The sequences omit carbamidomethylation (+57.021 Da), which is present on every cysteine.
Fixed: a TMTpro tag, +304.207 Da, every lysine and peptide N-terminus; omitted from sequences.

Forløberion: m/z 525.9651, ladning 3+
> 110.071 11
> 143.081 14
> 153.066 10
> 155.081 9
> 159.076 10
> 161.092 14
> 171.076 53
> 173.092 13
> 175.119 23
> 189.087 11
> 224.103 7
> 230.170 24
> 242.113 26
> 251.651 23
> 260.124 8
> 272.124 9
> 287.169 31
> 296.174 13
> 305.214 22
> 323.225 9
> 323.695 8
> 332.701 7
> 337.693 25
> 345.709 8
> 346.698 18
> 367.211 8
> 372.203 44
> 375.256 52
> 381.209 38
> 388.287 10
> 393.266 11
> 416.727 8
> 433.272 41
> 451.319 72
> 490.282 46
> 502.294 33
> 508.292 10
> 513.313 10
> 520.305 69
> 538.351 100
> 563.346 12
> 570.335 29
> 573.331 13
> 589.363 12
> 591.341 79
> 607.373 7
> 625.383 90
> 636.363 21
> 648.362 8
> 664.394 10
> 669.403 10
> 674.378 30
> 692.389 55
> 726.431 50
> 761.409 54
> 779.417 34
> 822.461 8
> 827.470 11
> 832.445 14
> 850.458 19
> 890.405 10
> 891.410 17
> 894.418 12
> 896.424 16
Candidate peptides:
* QSATSATSSK - very high
Mods: only the fixed ones; Molecular formula: C53[13C]14H116N14[15N]4O24; Precursor mass error: -1.7 ppm; Cleavages seen: 9 of 9
Annotation: 538.351 y2, 625.383 y3, 591.341 b3, 451.319 y1, 520.305 b2, 692.389 b4, 761.409 b5-H2O, 171.076 internal TS-H2O, 726.431 y4, 433.272 b1, 779.417 b5, 502.294 b2-H2O, 674.378 b4-H2O, 242.113 internal SAT-H2O, 305.214 tag ion, 850.458 b6, 161.092 internal TS-CO, 832.445 b6-H2O, 173.092 internal AT, 573.331 b3-H2O, 563.346 a3, 189.087 internal TS, 664.394 a4, 159.076 internal SA, 155.081 internal AT-H2O, 822.461 a6, 260.124 internal SAT, 607.373 y3-H2O

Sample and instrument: The sample originates from Homo sapiens. The peptides come from proteins digested with trypsin. MS instrument: Orbitrap Exploris 480 | fragmentation: HCD.